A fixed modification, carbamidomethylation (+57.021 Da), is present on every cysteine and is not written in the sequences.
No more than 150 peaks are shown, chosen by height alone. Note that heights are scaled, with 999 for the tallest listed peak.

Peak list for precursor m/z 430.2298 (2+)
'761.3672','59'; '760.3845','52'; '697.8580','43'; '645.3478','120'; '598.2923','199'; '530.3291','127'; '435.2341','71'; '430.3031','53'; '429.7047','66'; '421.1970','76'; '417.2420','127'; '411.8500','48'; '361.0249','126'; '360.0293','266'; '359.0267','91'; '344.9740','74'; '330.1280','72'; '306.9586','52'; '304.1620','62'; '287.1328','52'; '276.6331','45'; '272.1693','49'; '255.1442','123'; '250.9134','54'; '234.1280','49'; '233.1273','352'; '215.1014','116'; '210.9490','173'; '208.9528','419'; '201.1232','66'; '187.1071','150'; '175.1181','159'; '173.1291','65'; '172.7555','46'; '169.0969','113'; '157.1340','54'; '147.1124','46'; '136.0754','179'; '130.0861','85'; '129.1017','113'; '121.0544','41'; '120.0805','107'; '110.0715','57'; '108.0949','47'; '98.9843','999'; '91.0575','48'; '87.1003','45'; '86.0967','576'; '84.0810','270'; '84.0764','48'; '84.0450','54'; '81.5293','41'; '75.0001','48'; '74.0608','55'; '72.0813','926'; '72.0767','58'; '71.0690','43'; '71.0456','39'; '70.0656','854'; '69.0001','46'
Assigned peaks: 72.0813 [Imm-V], 84.0450 [Imm-E-H2O], 86.0967 [Imm-L/I], 87.1003 [Imm-L/I+i], 175.1181 [y1], 187.1071 [a2], 215.1014 [b2], 287.1328 [y2-NH3], 304.1620 [y2], 330.1280 [b3], 417.2420 [y3], 530.3291 [y4], 645.3478 [y5], 760.3845 [y6]
Proposed peptides:
#1 VDDLIER: 99%
Elemental formula: C36H62N10O14; Calculated monoisotopic mass: 858.4447 Da; Mass error: +0.4 ppm; Intensity explained: 30%; Bonds covered: 6 of 6; Species: Bacillus atrophaeus; Measured neutral mass: 858.445 Da; Residues the ladder does not order: none

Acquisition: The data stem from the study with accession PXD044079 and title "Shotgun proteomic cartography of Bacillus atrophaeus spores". The sample was obtained from Bacillus atrophaeus ATCC 9372. Sample details: strain: ATCC 9372; material: spores; extract: SDS-PAGE single band, trypsin digest. Protease: trypsin. Which instrument? Q Exactive HF.